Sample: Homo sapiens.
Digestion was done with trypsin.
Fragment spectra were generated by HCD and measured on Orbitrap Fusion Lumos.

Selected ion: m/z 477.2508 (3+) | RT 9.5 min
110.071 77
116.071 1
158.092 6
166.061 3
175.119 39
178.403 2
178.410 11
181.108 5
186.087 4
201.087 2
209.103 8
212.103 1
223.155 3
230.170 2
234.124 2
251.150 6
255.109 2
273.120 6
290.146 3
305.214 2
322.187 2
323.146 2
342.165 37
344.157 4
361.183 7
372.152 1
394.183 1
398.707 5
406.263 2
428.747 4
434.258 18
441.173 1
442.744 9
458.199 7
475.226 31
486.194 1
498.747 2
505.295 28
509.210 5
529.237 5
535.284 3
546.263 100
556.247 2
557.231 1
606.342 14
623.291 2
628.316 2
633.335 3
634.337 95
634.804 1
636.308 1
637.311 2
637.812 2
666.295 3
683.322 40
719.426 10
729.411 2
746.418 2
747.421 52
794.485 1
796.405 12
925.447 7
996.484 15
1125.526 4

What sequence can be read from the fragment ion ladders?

For the precursor at m/z 477.2508 in charge state 3+, the neutral mass is 1428.731 Da.

y ladder as read from the C-terminus, with water plus a proton (19.018) as the base:
y1 175.119: +156.101 = R
y2 290.146: +115.027 = D
y3 361.183: +71.037 = A
y4 475.226: +114.043 = N
y5 546.263: +71.037 = A
y6 683.322: +137.059 = H
y7 796.405: +113.083 = L/I
y8 925.447: +129.042 = E
y9 996.484: +71.037 = A
Between the last y ion and the whole peptide (MH+): 433.25 = E with the terminal +304.21

The b ladder begins at 1.007 (a proton) and is read from the N-terminus:
b1 434.258: +433.251 = E with the terminal +304.21
b2 505.295: +71.037 = A
b3 634.337: +129.042 = E
b4 747.421: +113.084 = L/I

The matching sequence is (tmtpro)-EAELHANADR, which has a calculated mass of 1428.728 Da. The steps do not tell L from I, so the letters chosen there are not shown by the ladders.

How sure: 0.99
Ion assignments: 110.071 imm(H), 158.092 y1-NH3, 175.119 y1, 181.108 int HA-CO, 186.087 int AN, 201.087 int AE, 209.103 int HA, 223.155 int LH-CO, 251.150 int LH, 273.120 y2-NH3, 290.146 y2, 305.214 cleaved tag, 322.187 int LHA, 323.146 int HAN, 342.165 y6++, 344.157 y3-NH3, 361.183 y3, 372.152 int ANAD, 394.183 int HANA, 398.707 y7++, 406.263 a1, 434.258 b1, 442.744 b5++, 458.199 y4-NH3, 475.226 y4, 498.747 y9++, 505.295 b2, 529.237 y5-NH3, 535.284 b7++, 546.263 y5, 606.342 a3, 628.316 b9++, 634.337 b3, 666.295 y6-NH3, 683.322 y6, 719.426 a4, 729.411 b4-H2O, 747.421 b4, 796.405 y7, 925.447 y8, 996.484 y9